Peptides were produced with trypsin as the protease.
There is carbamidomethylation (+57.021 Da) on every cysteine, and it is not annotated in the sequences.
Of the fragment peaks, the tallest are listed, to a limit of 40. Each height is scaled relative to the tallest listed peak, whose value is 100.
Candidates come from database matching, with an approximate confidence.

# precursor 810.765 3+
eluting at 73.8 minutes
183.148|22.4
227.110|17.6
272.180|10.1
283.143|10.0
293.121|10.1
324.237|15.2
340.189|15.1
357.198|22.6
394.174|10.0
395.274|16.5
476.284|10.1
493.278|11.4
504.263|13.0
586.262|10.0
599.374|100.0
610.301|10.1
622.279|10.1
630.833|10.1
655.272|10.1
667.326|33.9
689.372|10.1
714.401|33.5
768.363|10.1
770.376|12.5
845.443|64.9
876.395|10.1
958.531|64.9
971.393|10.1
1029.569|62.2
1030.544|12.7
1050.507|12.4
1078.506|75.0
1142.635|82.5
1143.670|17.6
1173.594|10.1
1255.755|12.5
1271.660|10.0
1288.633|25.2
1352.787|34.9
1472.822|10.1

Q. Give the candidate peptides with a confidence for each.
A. IWGFYEGPQPILAIMDPEIIK (99%)

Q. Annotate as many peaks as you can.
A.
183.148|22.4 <?>
227.110|17.6 <?>
272.180|10.1 <a2+>
283.143|10.0 <internal-GPQ>
293.121|10.1 <?>
324.237|15.2 <?>
340.189|15.1 <internal-PEI>
357.198|22.6 <b3+>
394.174|10.0 <?>
395.274|16.5 <?>
476.284|10.1 <?>
493.278|11.4 <?>
504.263|13.0 <b4+>
586.262|10.0 <?>
599.374|100.0 <y5+>
610.301|10.1 <?>
622.279|10.1 <?>
630.833|10.1 <?>
655.272|10.1 <?>
667.326|33.9 <b5+>
689.372|10.1 <?>
714.401|33.5 <y6+>
768.363|10.1 <?>
770.376|12.5 <?>
845.443|64.9 <y7+>
876.395|10.1 <?>
958.531|64.9 <y8+>
971.393|10.1 <?>
1029.569|62.2 <y9+>
1030.544|12.7 <?>
1050.507|12.4 <a9+>
1078.506|75.0 <b9+>
1142.635|82.5 <y10+>
1143.670|17.6 <?>
1173.594|10.1 <?>
1255.755|12.5 <y11+>
1271.660|10.0 <?>
1288.633|25.2 <b11+>
1352.787|34.9 <y12+>
1472.822|10.1 <?>

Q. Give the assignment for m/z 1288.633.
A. m/z 1288.633 represents b11+, namely the first 11 residues (IWGFYEGPQPI), charge 1+.

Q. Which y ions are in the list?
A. y5, y6, y7, y8, y9, y10, y11 and y12.

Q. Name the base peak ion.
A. mz=599.374; ion=y5+; description=the last 5 residues (PEIIK), charge 1+